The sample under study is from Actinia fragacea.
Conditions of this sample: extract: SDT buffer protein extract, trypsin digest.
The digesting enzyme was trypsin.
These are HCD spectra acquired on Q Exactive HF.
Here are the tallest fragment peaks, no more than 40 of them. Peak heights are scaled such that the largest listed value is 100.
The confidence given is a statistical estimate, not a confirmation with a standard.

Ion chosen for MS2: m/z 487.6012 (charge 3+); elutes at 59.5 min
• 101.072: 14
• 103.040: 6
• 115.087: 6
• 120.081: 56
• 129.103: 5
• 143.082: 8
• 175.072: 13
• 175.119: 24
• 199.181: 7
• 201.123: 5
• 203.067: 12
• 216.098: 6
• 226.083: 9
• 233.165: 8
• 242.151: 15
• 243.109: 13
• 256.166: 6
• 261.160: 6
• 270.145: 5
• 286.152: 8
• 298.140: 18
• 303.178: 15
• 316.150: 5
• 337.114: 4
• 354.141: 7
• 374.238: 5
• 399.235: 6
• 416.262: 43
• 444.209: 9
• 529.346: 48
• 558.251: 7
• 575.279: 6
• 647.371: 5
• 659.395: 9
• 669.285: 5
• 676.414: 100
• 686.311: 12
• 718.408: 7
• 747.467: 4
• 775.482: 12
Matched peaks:
175.119,y1 +R
303.178,y2 +Q
416.262,y3 +L
529.346,y4 +L
676.414,y5 +F
775.482,y6 +V
203.067,b2 +DS
316.150,b3 +L
444.209,b4 +Q
558.251,b5 +N
686.311,b6 +Q
286.152,y2-NH3
399.235,y3-NH3
298.140,b3-H2O
669.285,b6-NH3
175.072,a2
201.123,internal SL
233.165,internal FL-CO
242.151,internal LQ
243.109,internal QN
261.160,internal FL
101.072,immonium Q
120.081,immonium F
Matches:
  DSLQNQVFLLQR (confidence 99%)
Precursor mass error: +2.4 ppm; Explained intensity: 81%; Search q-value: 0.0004; Source protein: Major antigen-like (LOC116302483, A0A6P8IMP2); Order taken from the database: D1-S2